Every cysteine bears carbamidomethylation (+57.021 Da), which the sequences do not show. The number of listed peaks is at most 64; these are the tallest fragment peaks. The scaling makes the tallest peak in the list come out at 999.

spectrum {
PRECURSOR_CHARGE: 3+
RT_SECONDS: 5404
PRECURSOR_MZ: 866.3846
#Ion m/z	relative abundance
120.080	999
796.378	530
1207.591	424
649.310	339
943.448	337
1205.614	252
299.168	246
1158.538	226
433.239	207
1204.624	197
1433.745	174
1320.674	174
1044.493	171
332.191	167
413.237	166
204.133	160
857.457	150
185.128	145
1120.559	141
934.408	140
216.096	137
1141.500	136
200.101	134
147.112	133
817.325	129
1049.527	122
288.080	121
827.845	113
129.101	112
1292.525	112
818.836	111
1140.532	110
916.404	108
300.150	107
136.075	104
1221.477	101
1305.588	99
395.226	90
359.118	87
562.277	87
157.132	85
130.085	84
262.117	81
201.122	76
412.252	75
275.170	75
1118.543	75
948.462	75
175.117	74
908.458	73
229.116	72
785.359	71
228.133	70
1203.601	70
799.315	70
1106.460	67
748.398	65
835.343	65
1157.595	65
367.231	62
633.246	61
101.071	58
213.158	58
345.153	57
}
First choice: MPSDTTTTVGDDAFNTFFSETGAGK
Confidence: near certain
Modified residues: none
Molecular formula: C111H165N27O43S
Precursor mass error: +1.7 ppm
Share of listed intensity explained: 57%
Peak assignments: immonium F at 120.080, y8 at 796.378, y7 at 649.310, y9 at 943.448, y11 at 1158.538, y5 at 433.239, y10 at 1044.493, y4 at 332.191, y2 at 204.133, b9 at 934.408, int(NT) at 216.096, y22(2+) at 1141.500, y1 at 147.112, b8-H2O at 817.325, int(GDD) at 288.080, y1-H2O at 129.101, b13 at 1292.525, y11-H2O at 1140.532, b9-H2O at 916.404, b12 at 1221.477, y12 at 1305.588, int(GDDA) at 359.118, y6 at 562.277, y1-NH3 at 130.085, int(FN) at 262.117, int(TV) at 201.122, y3 at 275.170, b11 at 1106.460, b8 at 835.343, b6 at 633.246

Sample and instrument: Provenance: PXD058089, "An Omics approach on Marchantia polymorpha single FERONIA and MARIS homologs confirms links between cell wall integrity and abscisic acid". organism=Marchantia polymorpha. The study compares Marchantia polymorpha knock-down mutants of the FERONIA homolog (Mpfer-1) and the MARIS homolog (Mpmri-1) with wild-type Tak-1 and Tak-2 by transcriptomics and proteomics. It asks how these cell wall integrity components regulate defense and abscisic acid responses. Conditions of this sample: run type: fraction series; material: thallus with rhizoids; pooled conditions: Tak-1, Tak-2, Mpfer-1, Mpmri-1; extract: strong cation exchange fractionation; fraction: SCX fraction 5. The peptides result from digestion with trypsin. Recorded with HCD fragmentation (instrument: Q Exactive Plus).